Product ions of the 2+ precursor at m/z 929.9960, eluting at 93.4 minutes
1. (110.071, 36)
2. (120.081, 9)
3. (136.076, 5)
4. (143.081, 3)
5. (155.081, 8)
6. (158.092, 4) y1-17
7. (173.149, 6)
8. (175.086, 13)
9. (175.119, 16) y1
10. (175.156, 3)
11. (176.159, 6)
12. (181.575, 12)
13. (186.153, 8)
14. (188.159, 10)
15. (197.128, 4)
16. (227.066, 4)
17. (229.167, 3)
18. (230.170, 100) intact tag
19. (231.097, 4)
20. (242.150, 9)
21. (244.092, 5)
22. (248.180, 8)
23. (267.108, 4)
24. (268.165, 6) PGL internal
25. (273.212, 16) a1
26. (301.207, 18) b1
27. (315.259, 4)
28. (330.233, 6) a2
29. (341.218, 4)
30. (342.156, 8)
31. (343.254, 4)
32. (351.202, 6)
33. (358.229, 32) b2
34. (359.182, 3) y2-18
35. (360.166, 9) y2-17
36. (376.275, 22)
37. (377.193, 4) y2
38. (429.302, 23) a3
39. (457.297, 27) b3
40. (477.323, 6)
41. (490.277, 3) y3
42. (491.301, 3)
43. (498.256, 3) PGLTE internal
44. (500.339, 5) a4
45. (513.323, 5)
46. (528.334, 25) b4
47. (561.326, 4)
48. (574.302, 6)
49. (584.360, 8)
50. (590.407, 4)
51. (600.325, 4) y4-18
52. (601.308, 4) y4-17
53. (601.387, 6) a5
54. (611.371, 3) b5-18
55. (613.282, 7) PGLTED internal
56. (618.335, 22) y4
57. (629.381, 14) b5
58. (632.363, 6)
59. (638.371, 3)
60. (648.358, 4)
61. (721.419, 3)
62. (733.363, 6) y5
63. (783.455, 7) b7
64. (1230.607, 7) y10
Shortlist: {"(+229.16)-AGVATPGLTEDQLW(+15.99)R": "90%"}
PTMs: a TMT 6/10/11-plex tag on the N-terminus and oxidation on W14; Elemental formula: C79[13C]4H132N21[15N]O26; Calculated monoisotopic mass: 1857.9788 Da; Precursor error: -0.7 ppm; Backbone bonds with an ion: 11 of 14; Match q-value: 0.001; Protein: Sideroflexin-3 (Sfxn3, Q91V61); Location: 55-69; Species: Mus musculus; Observed mass: 1857.977 Da; Residues the ladder does not order: P6-G7, L8-E10

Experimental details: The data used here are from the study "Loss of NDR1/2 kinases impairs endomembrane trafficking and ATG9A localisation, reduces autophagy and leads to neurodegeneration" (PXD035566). Taxon: Mus musculus. Sample details: strain: C57BL/6J background; material: hippocampus; time: postnatal day 20; extract: total proteome (phospho-enrichment flow-through), high-pH reversed-phase fraction; tmt mix: 5 control and 5 Ndr1/2 double knockout hippocampi; fraction: high-pH fraction 4. Proteolytic enzyme: trypsin. Precursors were fragmented using HCD; instrument: Orbitrap Eclipse.